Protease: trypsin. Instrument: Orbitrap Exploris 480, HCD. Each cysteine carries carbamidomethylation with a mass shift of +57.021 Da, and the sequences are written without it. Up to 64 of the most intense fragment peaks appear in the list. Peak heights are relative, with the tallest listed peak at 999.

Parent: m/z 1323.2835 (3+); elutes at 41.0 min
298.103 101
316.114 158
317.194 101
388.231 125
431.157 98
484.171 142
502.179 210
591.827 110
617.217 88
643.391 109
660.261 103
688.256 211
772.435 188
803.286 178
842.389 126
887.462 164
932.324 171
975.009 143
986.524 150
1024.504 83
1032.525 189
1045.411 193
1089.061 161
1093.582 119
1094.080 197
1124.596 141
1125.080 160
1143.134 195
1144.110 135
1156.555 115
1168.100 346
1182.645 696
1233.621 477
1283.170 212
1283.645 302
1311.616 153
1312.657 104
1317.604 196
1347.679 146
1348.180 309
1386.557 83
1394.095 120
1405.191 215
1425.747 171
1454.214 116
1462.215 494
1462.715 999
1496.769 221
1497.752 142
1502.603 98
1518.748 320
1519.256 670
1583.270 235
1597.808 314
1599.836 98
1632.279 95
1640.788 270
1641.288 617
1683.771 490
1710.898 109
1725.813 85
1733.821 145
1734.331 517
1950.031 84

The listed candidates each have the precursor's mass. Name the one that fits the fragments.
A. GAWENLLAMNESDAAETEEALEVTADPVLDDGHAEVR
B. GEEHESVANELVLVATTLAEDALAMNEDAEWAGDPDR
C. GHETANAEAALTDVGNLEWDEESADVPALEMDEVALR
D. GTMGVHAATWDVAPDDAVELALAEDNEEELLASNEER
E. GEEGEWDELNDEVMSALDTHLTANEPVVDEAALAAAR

Result: E, GEEGEWDELNDEVMSALDTHLTANEPVVDEAALAAAR. The counts of b and y ions that match are 0 for A, 2 for B, 0 for C, 1 for D and 33 for E.

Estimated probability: 90%
Peak assignments:
1462.72,y28^2+ iso1
1182.65,y12
1519.26,y29^2+ iso1
1641.29,y31^2+ iso1
1734.33,y32^2+ iso1
1462.22,y28^2+
1233.62,y24^2+
1168.10,y23^2+
1518.75,y29^2+
1597.81,y16
1348.18,y26^2+ iso1
1640.79,y31^2+
1583.27,y30^2+
1496.77,y15
1405.19,y27^2+
1283.17,y25^2+
688.26,b6
502.18,b5
1317.60,prec-17^3+
1045.41,b9
1032.53,y20^2+
772.44,y8
803.29,b7
932.32,b8
1425.75,y14
887.46,y9
1089.06,y21^2+
316.11,b3
986.52,y10
1347.68,y26^2+
1733.82,y32^2+
975.01,y19^2+
484.17,b5-18
1124.60,y22^2+
388.23,y4
591.83,y12^2+
1710.90,y17
643.39,y7
660.26,a6
317.19,y3
298.10,b3-18
1502.60,b13
431.16,int. EWD
1632.28,y31-17^2+